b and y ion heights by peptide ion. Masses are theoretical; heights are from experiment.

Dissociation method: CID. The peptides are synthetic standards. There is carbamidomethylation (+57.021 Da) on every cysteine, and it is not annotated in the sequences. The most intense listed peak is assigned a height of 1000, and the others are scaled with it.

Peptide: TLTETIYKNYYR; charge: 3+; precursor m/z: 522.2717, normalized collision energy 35
<pre>
215.139 100 = b2
445.229 30 = b4
501.246 20 = y3
510.269 50 = y7^2+
560.793 20 = y8^2+
615.289 20 = y4
625.314 40 = y9^2+
675.838 1000 = y10^2+
732.380 10 = y11^2+
</pre>

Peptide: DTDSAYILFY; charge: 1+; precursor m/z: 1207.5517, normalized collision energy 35
<pre>
555.318 20 = y4
653.241 70 = b6
718.381 20 = y5
766.325 300 = b7
879.409 490 = b8
1026.478 1000 = b9
</pre>

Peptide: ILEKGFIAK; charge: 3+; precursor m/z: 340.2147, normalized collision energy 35
<pre>
147.113 20 = y1
218.150 20 = y2
227.175 190 = b2
239.655 20 = y4^2+
331.234 40 = y3
332.213 40 = y6^2+
396.734 990 = y7^2+
436.766 20 = b8^2+
453.276 1000 = y8^2+
535.324 30 = y5
663.419 10 = y6
</pre>

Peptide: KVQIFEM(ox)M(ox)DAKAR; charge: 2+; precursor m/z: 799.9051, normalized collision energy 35
<pre>
445.288 200 = y4
469.313 100 = b4
616.382 50 = b5
686.323 150 = y11^2+
735.858 1000 = y12^2+
745.424 150 = b6
854.386 150 = y7
983.428 150 = y8
1130.497 200 = y9
1154.522 150 = b9
1225.559 50 = b10
1243.581 100 = y10
</pre>

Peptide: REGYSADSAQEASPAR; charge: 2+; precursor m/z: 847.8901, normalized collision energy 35
<pre>
286.151 10 = b2
343.172 20 = b3
430.241 20 = y4
501.278 190 = y5
593.268 20 = b5
630.321 20 = y6
633.273 10 = b12^2+
664.305 30 = b6
758.379 20 = y7
760.834 20 = b15^2+
779.332 900 = b7
829.416 90 = y8
866.364 20 = b8
916.448 1000 = y9
937.401 30 = b9
1031.475 50 = y10
1065.460 50 = b10
1102.512 40 = y11
1189.544 30 = y12
1194.502 210 = b11
1265.539 60 = b12
1352.608 110 = y13
1409.629 70 = y14
1520.661 50 = b15
1538.672 60 = y15
</pre>

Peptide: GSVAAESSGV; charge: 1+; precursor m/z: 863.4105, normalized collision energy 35
<pre>
315.166 12 = b4
349.172 35 = y4
386.203 47 = b5
478.214 188 = y5
515.246 424 = b6
549.251 282 = y6
602.278 565 = b7
620.289 306 = y7
689.310 1000 = b8
719.357 141 = y8
746.332 988 = b9
806.389 47 = y9
</pre>

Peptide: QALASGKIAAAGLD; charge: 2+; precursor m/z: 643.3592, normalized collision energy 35
<pre>
200.103 70 = b2
247.129 90 = y2
304.150 150 = y3
313.187 270 = b3
375.187 240 = y4
384.224 190 = b4
385.232 50 = b8^2+
408.235 10 = y9^2+
446.225 250 = y5
456.269 20 = b10^2+
471.256 120 = b5
487.269 30 = y11^2+
491.788 80 = b11^2+
517.262 110 = y6
520.298 680 = b12^2+
528.278 140 = b6
543.811 60 = y12^2+
576.840 1000 = b13^2+
579.330 30 = y13^2+
630.346 90 = y7
656.373 90 = b7
758.441 50 = y8
769.457 200 = b8
815.462 360 = y9
840.494 360 = b9
902.494 580 = y10
911.531 330 = b10
973.531 410 = y11
982.568 340 = b11
1039.589 180 = b12
1086.615 220 = y12
1157.652 20 = y13
</pre>

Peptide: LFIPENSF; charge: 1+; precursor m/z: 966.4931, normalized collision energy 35
<pre>
367.161 20 = y3
593.257 1000 = y5
706.341 120 = y6
714.382 30 = b6
801.414 80 = b7
</pre>

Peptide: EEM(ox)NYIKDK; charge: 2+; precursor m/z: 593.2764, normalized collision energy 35
<pre>
259.092 56 = b2
262.140 500 = y2
390.235 611 = y3
464.234 1000 = y7^2+
503.319 667 = y4
520.171 389 = b4
528.755 722 = y8^2+
666.382 556 = y5
683.234 167 = b5
780.425 444 = y6
796.318 222 = b6
924.413 111 = b7
927.460 333 = y7
1039.440 389 = b8
</pre>